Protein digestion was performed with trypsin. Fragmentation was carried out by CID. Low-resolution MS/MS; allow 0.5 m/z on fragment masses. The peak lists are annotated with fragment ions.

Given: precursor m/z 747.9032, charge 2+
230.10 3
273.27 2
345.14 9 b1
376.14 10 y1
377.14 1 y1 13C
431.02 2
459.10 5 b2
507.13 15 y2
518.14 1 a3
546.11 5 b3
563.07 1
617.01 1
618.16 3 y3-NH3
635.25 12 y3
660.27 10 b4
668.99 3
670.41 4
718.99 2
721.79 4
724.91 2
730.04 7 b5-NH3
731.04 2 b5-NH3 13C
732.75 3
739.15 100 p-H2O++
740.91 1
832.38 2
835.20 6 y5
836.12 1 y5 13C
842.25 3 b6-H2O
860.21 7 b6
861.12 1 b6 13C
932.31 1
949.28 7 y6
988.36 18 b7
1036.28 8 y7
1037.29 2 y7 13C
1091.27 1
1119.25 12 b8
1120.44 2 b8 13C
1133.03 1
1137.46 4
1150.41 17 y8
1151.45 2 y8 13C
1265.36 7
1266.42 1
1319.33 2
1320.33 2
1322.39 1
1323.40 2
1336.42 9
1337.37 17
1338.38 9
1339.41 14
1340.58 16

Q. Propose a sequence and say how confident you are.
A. [TMT6plex]-DNSNSLQMK[TMT6plex] (99%)